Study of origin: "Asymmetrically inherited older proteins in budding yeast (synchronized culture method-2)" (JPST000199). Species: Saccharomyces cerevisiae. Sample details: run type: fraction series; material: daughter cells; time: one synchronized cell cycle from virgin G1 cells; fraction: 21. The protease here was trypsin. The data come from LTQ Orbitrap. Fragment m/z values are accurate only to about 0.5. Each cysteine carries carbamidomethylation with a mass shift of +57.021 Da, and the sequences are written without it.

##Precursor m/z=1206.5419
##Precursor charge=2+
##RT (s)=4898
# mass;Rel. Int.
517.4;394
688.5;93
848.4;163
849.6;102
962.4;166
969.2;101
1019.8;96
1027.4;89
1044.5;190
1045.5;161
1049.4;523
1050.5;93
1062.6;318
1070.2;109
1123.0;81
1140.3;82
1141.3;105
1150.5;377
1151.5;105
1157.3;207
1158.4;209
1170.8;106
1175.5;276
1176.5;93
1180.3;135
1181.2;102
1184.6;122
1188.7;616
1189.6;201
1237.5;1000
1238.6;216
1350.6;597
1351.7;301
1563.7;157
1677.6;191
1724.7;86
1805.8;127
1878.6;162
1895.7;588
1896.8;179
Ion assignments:
y4: 517.4
y6: 688.5
y7: 848.4
y7 13C: 849.6
y8: 962.4
y17^2: 969.2
b9-H2O: 1044.5
y9: 1049.4
y9 13C: 1050.5
b9: 1062.6
y19^2: 1070.2
y10: 1150.5
y10 13C: 1151.5
b10-NH3: 1158.4
b10: 1175.5
b10 13C: 1176.5
y11: 1237.5
y11 13C: 1238.6
y12: 1350.6
y12 13C: 1351.7
y14: 1563.7
b15: 1724.7
y16: 1805.8
b17: 1895.7
b17 13C: 1896.8
Suggested sequence: SWTTMQNNVLSTSNCGNPCLK
Estimated confidence: almost certain, 99%
Alternatives: none found
PTMs: only the fixed ones
Molecular formula: C98H158N30O35S3
Explained intensity: 73%
Bond coverage: 12 of 20
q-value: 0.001
Taxon: Saccharomyces cerevisiae
Order taken from the database: S1-W2, Q6-N7, N8-V9, G16-N17, P18-K21